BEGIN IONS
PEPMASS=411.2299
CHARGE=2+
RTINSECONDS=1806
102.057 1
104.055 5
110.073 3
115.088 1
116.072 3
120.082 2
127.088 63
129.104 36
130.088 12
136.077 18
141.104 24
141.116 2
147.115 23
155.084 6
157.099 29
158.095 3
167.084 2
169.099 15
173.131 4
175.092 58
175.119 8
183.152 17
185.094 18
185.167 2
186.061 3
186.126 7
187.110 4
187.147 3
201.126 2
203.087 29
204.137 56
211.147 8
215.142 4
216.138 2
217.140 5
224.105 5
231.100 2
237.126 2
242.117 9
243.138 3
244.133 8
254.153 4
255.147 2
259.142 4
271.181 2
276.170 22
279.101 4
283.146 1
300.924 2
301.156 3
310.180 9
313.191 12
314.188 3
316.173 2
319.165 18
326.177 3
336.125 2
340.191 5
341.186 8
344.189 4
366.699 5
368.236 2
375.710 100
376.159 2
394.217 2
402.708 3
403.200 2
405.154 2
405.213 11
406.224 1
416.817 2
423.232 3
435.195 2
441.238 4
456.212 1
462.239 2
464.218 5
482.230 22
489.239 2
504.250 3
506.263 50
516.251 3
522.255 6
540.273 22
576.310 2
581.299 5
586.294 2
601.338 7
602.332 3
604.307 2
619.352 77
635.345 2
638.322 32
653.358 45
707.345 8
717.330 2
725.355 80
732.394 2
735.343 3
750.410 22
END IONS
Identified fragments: [(102.057, "imm E"), (129.104, "y1-18"), (130.088, "y1-17"), (136.077, "imm Y"), (141.104, "a2"), (147.115, "y1"), (169.099, "b2"), (310.180, "y2"), (340.191, "int PLE"), (375.710, "y6^2"), (441.238, "int PLET"), (540.273, "y4"), (604.307, "int PLETY"), (635.345, "y5-18"), (653.358, "y5"), (732.394, "y6-18"), (750.410, "y6")]
Peptide: APLETYK 98%
Modifications: none | Elemental formula: C38H60N8O12 | Mass error: +14.8 ppm | Cleavages seen: 5 of 6 | Observed mass: 820.445 Da | Residues whose order the peaks leave open: E4-T5
Probable second peptide in the scan: AMLTETR, charge 2, m/z 411.22; its peaks: b2 203.087, y2 276.170, b3 316.173, y3 405.213, y4 506.263, y5 619.352

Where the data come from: Proteolytic enzyme: trypsin. The instrument in this experiment was Q Exactive HF-X; ions were fragmented by HCD.